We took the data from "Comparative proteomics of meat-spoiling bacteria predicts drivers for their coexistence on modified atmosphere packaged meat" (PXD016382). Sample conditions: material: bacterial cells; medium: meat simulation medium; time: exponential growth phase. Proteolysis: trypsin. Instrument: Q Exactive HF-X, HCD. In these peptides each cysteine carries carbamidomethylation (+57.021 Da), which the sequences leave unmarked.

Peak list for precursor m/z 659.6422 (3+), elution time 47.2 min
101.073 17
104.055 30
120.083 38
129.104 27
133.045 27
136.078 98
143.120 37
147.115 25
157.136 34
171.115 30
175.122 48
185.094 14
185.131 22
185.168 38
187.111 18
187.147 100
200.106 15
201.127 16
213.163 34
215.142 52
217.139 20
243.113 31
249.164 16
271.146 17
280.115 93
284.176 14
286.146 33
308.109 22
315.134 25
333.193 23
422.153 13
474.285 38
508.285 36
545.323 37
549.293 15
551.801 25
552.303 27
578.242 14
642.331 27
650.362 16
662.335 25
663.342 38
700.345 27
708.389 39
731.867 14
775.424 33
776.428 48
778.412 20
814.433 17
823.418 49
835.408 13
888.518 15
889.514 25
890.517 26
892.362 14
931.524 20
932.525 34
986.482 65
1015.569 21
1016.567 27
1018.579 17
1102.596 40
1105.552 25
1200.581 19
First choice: CFNGVAQDVYDYAGGGKR (very high)
Mods: only the fixed ones
Theoretical neutral mass: 1975.8847 Da
Mass error: +10.2 ppm
Measured neutral mass: 1975.905 Da
Peak assignments: [(136.078, "imm. Y"), (280.115, "a2"), (986.482, "y9"), (823.418, "y8"), (175.122, "y1"), (708.389, "y7"), (474.285, "y5"), (120.083, "imm. F"), (545.323, "y6"), (243.113, "int(AGGG)"), (133.045, "a1"), (700.345, "y13(2+)"), (315.134, "int(AQD)"), (308.109, "b2"), (1200.581, "y11"), (101.073, "imm. Q"), (271.146, "int(NGV)"), (578.242, "b5"), (422.153, "b3"), (835.408, "y16(2+)")]